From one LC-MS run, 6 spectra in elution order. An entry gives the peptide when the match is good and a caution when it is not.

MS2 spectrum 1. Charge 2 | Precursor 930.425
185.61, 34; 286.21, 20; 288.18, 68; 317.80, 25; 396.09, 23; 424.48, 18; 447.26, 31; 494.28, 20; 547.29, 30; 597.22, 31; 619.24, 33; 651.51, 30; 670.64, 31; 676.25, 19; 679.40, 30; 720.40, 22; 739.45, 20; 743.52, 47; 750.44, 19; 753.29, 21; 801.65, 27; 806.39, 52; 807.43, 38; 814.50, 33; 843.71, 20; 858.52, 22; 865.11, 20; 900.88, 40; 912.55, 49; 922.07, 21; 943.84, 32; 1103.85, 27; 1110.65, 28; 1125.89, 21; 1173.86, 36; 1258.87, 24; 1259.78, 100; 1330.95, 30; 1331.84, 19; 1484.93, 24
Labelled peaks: b2 185.61, a3 286.21, y4 547.29, y6 743.52, y7 814.50, y16-H2O++ 865.11, y8 943.84, y11 1259.78, y12 1330.95, y12 iso1 1331.84
Putative peptide: LAESEASNDQ[+0.9840]APVQM[+15.9949]PR [0.60]; else LAESEASN[+0.9840]DQAPVQM[+15.9949]PR [0.25]
The site of the modification is ambiguous.

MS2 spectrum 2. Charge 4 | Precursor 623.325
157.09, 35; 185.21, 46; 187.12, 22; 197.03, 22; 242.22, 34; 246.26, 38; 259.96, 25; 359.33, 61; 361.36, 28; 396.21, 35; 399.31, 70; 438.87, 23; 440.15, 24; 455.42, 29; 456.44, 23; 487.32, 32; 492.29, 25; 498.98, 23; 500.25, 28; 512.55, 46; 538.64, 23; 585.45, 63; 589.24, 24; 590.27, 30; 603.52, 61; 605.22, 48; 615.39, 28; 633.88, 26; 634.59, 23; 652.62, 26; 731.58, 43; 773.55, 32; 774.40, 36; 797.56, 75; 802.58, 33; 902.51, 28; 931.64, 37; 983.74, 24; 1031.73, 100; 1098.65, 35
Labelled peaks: b2 242.22, y3 359.33, a3 361.36, b7++ or y7++ 399.31, y4 487.32, y9++ 492.29, y11++ 585.45, y12++ 633.88, b12-H2O++ 652.62, y7 797.56, y9 983.74, y10 1098.65
Putative peptide: IQM[+15.9949]LASHNLLSPAN[+0.9840]GEPNVKPSR [0.90]
Modified residues: oxidation on M3 and deamidation on N14
Calculated monoisotopic mass: 2489.2697 Da
Order taken from the database: I1-Q2, M3-S11, G15-E16, P17-V19, P21-R23

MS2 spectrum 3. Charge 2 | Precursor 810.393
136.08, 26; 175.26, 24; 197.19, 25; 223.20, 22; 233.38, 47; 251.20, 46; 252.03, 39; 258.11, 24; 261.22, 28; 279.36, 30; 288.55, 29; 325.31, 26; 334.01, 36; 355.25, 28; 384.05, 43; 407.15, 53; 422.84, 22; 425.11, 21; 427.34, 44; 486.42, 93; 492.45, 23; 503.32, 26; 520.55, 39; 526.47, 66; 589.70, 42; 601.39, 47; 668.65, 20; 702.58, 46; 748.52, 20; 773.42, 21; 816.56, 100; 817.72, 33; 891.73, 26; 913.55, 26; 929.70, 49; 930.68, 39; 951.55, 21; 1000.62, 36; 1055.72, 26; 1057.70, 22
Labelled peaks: imm(Y) 136.08, a2 233.38, b2 261.22, b6-H2O 601.39, b8-H2O 816.56, b8-H2O iso1 817.72, y7 913.55, y8 1000.62
Putative peptide: LFEGTASQM[+15.9949]YQSLK with an M+1 precursor [0.40]

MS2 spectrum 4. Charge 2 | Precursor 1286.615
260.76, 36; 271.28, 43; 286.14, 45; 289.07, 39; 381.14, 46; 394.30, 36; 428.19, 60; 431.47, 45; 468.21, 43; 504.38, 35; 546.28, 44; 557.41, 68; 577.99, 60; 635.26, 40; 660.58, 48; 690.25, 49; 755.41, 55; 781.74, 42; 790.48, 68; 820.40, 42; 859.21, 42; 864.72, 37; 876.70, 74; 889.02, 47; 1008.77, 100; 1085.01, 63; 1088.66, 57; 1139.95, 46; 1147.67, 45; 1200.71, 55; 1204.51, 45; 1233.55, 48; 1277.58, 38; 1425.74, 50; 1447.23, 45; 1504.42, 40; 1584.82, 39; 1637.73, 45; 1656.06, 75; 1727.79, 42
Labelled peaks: y3-H2O 271.28, b3 286.14, y3 289.07, y5 431.47, b5-H2O 468.21, y6 546.28, b6 557.41, b13 1204.51, p-H2O++ 1277.58, y19 1656.06
Putative peptide: TALAEAPVYGSGSAASSGDYVADAAAAK with an M+1 precursor [0.85]
Modified residues: none
Calculated monoisotopic mass: 2570.2136 Da
Order taken from the database: T1-L3, A4-A6, P7-Y9, G10-S13, A14-A22, A26-K28

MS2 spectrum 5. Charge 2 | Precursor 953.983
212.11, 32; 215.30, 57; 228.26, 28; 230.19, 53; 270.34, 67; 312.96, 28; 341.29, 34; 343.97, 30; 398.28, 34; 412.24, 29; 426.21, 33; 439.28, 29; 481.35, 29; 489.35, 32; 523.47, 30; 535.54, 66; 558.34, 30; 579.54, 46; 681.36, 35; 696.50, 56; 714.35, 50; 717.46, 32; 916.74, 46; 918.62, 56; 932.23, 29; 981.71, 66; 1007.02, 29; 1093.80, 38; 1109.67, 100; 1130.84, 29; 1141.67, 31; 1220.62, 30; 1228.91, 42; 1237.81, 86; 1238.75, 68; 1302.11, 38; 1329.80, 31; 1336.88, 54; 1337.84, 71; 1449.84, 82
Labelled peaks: b3 228.26, y3 or b5-H2O 439.28, y5 696.50, y9 1109.67, y10-NH3 1220.62, y10 1237.81, y10 iso1 1238.75, y11 1336.88, y12 1449.84
Putative peptide: GVATQLVQEGNLQEYTR with an M+1 precursor [0.55]; else GVATQ[+0.9840]LVQEGNLQEYTR [0.15]
The extra dalton could be deamidation or an isotope peak.

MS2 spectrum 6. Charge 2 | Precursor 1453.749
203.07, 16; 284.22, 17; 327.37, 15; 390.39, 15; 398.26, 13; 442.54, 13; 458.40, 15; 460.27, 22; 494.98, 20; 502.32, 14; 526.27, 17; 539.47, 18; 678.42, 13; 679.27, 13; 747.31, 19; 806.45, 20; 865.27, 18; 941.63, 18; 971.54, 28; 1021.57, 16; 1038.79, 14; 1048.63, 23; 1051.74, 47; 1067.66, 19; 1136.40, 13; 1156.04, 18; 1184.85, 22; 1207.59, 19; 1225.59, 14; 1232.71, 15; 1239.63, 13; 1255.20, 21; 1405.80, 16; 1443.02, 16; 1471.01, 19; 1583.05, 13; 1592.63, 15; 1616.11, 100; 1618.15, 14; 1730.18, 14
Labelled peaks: b3 284.22, a4 327.37, y15++ 865.27, y8 1021.57, y12 1405.80, y14 1616.11
Putative peptide: AVIAYSEGVEASLPLPADTLVEQETFR with an M+1 precursor [0.60]

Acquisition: Protein cleavage by trypsin. Fragmentation by HCD. Fragment m/z values are accurate only to about 0.5.